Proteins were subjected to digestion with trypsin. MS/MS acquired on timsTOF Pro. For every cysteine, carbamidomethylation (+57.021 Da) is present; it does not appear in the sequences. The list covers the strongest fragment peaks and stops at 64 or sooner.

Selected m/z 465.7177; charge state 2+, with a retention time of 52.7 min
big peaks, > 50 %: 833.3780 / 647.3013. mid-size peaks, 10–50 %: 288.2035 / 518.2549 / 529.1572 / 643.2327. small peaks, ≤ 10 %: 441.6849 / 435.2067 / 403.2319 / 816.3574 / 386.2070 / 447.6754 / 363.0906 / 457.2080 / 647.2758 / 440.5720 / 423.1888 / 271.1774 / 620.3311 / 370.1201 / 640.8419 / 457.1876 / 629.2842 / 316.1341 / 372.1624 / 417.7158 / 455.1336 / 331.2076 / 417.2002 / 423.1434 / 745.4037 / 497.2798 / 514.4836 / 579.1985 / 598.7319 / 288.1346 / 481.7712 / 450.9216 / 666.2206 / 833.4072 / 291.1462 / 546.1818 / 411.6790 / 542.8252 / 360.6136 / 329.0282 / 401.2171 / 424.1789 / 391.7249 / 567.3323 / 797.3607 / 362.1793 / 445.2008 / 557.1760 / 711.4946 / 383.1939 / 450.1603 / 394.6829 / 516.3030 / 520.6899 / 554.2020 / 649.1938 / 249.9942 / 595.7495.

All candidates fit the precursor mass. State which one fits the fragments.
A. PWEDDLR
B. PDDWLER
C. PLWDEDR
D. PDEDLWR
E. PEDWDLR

It's A: PWEDDLR. Ion matches (b and y): 7 for A, 2 for B, 2 for C, 2 for D and 5 for E.

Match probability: 99%
Explained peaks:
* 271.1774 = y2-NH3
* 288.2035 = y2
* 386.2070 = y3-NH3
* 403.2319 = y3
* 417.2002 = y6++
* 457.2080 = precursor-NH3++
* 518.2549 = y4
* 546.1818 = int. WEDD
* 629.2842 = y5-H2O
* 643.2327 = b5
* 647.3013 = y5
* 816.3574 = y6-NH3
* 833.3780 = y6